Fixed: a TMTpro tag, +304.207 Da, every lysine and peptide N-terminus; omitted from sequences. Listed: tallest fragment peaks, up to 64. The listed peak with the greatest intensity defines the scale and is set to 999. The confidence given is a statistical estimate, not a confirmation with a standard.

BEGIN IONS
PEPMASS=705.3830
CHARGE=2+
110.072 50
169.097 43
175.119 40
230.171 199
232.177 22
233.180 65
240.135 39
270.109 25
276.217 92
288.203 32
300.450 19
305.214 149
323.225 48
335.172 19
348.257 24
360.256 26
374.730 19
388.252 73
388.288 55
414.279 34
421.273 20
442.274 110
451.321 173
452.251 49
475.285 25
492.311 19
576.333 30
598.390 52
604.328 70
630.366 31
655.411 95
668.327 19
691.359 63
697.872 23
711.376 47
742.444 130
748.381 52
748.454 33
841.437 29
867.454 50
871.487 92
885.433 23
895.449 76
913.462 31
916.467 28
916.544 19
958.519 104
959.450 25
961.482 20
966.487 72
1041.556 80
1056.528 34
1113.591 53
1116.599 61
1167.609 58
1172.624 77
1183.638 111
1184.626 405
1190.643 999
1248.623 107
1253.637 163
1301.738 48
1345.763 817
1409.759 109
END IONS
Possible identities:
  M[+15.9949]SESGFK (confidence 90%)
Mods: oxidation on M1 | Molecular formula: C49[13C]14H102N10[15N]4O19S | Calculated mass: 1408.7517 Da | Precursor error: -0.2 ppm | Intensity explained: 22% | Backbone bonds with an ion: 6 of 6 | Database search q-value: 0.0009 | Observed mass: 1408.751 Da | Order not shown by the fragments: none
Annotated peaks: 305.214 intact tag | 451.321 y1 | 452.251 b1 | 475.285 b2-CH4SO | 598.390 y2 | 604.328 b3-CH4SO | 655.411 y3 | 668.327 b3 | 691.359 b4-CH4SO | 742.444 y4 | 748.381 b5-CH4SO | 871.487 y5 | 895.449 b6-CH4SO | 958.519 y6 | 959.450 b6 | 1409.759 precursor

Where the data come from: Biological source: Homo sapiens. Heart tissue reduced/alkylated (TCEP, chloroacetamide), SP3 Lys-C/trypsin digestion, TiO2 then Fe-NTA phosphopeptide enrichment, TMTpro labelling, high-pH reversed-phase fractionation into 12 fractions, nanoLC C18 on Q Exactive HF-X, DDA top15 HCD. Digestion: trypsin. Mass spectrometer: Q Exactive HF-X. The peak lists were processed by MaxQuant, which moves fragments of known charge to their 1+ m/z.